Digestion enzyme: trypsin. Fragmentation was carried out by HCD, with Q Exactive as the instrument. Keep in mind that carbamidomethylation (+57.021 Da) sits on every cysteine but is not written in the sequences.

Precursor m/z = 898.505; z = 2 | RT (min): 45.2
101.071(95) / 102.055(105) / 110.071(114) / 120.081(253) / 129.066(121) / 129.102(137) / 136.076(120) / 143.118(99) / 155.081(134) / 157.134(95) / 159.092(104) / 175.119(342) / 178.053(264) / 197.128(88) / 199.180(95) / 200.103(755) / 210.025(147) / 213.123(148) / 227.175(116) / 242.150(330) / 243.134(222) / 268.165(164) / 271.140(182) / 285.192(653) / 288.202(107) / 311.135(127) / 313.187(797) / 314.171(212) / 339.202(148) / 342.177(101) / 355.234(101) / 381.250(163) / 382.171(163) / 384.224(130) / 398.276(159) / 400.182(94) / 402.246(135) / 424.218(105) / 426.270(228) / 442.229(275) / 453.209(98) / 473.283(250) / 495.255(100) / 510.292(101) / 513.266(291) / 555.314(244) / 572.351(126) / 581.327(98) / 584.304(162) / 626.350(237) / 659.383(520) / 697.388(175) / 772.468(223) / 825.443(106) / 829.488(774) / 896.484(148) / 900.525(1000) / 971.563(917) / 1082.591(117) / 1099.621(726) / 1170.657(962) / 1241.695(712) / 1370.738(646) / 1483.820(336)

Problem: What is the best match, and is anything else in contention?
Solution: AGAILEAAQAAGLSVANLR
How sure: confident, 99%
Alternative assignments: none found

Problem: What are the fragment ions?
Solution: y(9) 900.525 | y(12) 1170.657 | y(10) 971.563 | b(4) 313.187 | y(8) 829.488 | b(3) 200.103 | y(11) 1099.621 | y(13) 1241.695 | a(4) 285.192 | y(14) 1370.738 | y(6) 659.383 | y(1) 175.119 | y(15) 1483.820 | int(GAI) 242.150 | y(4) 473.283 | b(6) 555.314 | b(7) 626.350 | b(5) 426.270 | y(7) 772.468 | int(LE) 243.134 | int(LEA) 314.171 | int(AAQ) 271.140 | b(8) 697.388 | a(5) 398.276 | b(10) 896.484 | y(3) 402.246 | y(5) 572.351 | b(2) 129.066 | y(11)-NH3 1082.591 | int(IL) 227.175 | y(2) 288.202 | b(9) 825.443 | imm. E 102.055 | int(AAQA) 342.177 | int(GAIL) 355.234 | a(2) 101.071 | int(IL-CO) 199.180 | int(EAAQ) 400.182